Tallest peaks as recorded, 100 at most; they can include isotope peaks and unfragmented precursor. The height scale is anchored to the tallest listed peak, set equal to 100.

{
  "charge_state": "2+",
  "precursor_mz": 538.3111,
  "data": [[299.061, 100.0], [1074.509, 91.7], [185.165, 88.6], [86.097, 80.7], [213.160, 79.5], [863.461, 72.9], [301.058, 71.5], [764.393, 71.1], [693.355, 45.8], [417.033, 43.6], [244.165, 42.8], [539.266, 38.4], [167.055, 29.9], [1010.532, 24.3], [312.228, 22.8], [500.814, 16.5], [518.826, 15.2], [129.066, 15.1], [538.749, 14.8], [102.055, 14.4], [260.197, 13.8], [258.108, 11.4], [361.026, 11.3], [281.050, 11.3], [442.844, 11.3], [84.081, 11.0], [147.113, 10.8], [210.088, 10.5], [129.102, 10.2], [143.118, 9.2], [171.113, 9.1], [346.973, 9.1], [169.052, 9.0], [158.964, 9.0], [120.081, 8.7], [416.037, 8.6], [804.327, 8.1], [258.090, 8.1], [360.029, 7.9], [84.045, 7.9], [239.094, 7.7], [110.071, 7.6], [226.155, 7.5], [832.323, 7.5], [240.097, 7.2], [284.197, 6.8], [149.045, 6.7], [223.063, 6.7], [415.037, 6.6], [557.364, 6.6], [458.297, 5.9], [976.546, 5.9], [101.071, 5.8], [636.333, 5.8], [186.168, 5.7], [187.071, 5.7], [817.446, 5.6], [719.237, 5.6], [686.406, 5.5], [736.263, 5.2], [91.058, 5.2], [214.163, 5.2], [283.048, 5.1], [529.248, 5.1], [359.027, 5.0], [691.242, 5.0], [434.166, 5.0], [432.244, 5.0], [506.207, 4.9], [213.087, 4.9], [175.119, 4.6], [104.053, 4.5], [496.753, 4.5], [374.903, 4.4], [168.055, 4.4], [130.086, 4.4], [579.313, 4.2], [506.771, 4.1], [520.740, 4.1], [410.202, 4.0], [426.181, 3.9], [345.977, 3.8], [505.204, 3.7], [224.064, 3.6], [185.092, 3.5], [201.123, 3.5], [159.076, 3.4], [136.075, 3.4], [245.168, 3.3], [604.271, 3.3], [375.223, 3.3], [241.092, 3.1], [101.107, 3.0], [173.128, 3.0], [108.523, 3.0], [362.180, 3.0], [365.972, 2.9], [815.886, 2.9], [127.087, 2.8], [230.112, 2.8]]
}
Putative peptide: VLVAGGFGDLK (firm)
Formula: C50H82N12O14
Intensity explained: 39%
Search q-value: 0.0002
From protein: Uncharacterized aminotransferase OR putativesoluble hydrogenase, small subunit (NVIE_011960, A0A060HFQ8)
Location: 320-330
Taxon: Nitrososphaera viennensis
Precursor neutral mass: 1074.608 Da
What each peak is:
K-NH3 immonium: 84.08
L/I immonium: 86.10
K immonium: 101.11
F immonium: 120.08
y1-H2O: 129.10
y1-NH3: 130.09
y1: 147.11
a2: 185.17
a2 isotope: 186.17
b2: 213.16
b2 isotope: 214.16
y2: 260.20
int(LVA): 284.20
b3: 312.23
y3: 375.22
y4: 432.24
y5: 579.31
y6: 636.33
y7: 693.36
y8: 764.39
y9: 863.46
y10: 976.55

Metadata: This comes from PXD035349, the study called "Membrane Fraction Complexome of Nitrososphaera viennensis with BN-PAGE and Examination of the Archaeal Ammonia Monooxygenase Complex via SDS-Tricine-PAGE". Sample origin: Nitrososphaera viennensis EN76. Recorded for this sample: strain: EN76; material: membrane fraction; medium: freshwater medium with ammonium chloride and pyruvate; setting: continuous bioreactor culture; extract: n-dodecyl-beta-D-maltoside solubilised membrane proteins, gel bands. Protease: trypsin. The mass spectrometer was Q Exactive HF. These are deconvoluted peaks, so an ion of higher charge, the precursor included, can appear at its 1+ m/z.